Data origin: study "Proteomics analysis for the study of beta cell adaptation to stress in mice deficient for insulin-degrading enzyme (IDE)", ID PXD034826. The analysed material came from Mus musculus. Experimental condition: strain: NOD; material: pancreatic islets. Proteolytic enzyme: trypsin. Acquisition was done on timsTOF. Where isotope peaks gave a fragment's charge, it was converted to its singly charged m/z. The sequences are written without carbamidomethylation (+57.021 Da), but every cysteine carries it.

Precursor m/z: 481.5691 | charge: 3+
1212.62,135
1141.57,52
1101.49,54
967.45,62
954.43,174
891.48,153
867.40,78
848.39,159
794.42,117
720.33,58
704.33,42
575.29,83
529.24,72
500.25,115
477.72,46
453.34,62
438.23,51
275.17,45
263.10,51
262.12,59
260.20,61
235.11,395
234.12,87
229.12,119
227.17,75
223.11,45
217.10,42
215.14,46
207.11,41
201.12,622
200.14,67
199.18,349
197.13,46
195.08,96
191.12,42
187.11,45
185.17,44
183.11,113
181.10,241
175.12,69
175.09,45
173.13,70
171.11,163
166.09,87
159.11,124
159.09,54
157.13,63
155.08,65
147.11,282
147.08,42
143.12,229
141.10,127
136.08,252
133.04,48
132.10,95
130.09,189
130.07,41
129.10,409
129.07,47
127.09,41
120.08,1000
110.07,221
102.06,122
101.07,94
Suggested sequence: LLDFSYEHYQK
Confidence: firm
PTMs: none
Calculated mass: 1441.6878 Da
Matched intensity: 43%
Neutral mass: 1441.685 Da
Order not fixed by the main ion series: none
Peak identities: y_1 at 147.11, y_2 at 275.17, y_3 at 438.23, y_4 at 575.29, y_5 at 704.33, y_6 at 867.40, y_7 at 954.43, y_7^2 at 477.72, y_8 at 1101.49, b_2 at 227.17, y_1-H2O at 129.10, y_1-NH3 at 130.09, a_2 at 199.18, Imm-Q at 101.07, Imm-E at 102.06, Imm-H at 110.07, Imm-F at 120.08, Imm-Y at 136.08